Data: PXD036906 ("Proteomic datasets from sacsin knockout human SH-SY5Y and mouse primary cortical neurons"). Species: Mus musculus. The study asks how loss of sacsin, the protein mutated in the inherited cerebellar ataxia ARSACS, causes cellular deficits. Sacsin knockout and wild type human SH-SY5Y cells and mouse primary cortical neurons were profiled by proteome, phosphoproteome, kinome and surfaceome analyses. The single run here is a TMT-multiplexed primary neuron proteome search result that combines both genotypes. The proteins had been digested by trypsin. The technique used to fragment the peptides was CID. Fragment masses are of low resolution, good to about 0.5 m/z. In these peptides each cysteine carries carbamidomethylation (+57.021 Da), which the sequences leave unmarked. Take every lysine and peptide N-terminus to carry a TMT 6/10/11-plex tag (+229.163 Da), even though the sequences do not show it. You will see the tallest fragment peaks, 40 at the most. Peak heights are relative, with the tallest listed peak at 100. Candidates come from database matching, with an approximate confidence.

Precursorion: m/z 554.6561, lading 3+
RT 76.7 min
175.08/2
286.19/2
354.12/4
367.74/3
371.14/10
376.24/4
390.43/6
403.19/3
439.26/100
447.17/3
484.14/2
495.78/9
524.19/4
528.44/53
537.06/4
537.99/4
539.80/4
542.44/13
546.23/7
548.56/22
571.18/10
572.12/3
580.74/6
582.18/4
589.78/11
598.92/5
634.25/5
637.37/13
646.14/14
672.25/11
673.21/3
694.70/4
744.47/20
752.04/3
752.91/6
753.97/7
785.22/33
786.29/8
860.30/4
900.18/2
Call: RNVYDLTSIPVR
Posterior probability: 0.99
Chemical formula: C71[13C]4H125N20[15N]O21 | Matched intensity: 70% | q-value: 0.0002 | Taxon: Mus musculus | Stretches of unproven order: R1-D5
Peak annotations: 439.26 b5++, 785.22 y7, 548.56 parent-H2O+++, 744.47 b11++, 646.14 b9++, 637.37 b9-H2O++, 589.78 b8++, 672.25 y6, 571.18 y5, 371.14 y3, 495.78 b6++, 786.29 y7 13C, 546.23 b7++, 580.74 b8-H2O++, 694.70 b10++, 354.12 y3-NH3, 860.30 b5-NH3, 572.12 y5 13C, 673.21 y6 13C, 484.14 y4, 175.08 y1, 286.19 y5++